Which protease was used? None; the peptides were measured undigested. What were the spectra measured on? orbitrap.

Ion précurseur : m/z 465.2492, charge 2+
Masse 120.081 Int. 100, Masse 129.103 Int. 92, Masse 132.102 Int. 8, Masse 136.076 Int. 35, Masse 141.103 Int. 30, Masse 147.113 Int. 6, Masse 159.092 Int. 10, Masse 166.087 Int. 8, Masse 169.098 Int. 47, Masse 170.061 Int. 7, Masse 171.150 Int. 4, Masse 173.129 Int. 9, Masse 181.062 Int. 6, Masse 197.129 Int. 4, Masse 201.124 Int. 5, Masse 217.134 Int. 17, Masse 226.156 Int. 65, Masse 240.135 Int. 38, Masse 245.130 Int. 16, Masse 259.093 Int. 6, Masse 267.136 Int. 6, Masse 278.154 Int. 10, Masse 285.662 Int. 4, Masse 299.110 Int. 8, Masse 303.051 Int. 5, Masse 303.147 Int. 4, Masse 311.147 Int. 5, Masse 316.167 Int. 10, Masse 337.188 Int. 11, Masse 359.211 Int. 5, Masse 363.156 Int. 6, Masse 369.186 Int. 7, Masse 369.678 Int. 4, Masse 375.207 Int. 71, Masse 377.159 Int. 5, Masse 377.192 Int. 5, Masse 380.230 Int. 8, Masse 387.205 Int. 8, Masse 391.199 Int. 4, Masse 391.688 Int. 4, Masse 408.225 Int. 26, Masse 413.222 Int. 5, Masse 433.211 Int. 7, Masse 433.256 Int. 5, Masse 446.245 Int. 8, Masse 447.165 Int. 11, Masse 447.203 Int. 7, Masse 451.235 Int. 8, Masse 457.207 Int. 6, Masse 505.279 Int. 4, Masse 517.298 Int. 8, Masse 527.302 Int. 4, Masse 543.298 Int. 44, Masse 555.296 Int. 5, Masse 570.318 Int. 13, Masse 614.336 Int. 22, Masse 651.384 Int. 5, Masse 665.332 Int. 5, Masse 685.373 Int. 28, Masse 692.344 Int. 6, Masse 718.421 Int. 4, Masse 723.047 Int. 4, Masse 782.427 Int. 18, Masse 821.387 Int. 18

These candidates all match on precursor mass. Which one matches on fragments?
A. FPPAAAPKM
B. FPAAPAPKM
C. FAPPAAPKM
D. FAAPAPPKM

The answer is B. Counting the matched b and y ions gives 8 for A, 11 for B, 8 for C and 6 for D.

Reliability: firm, 99%
Annotation: [(120.081, "imm. F"), (375.207, "y3"), (543.298, "y5"), (240.135, "internal PAA"), (685.373, "y7"), (408.225, "internal PAAPA"), (614.336, "y6"), (782.427, "y8"), (217.134, "a2"), (245.130, "b2"), (337.188, "internal PAAP"), (316.167, "b3"), (278.154, "y2"), (446.245, "y4"), (387.205, "b4"), (555.296, "b6"), (359.211, "a4"), (505.279, "internal PAAPAP"), (527.302, "a6")]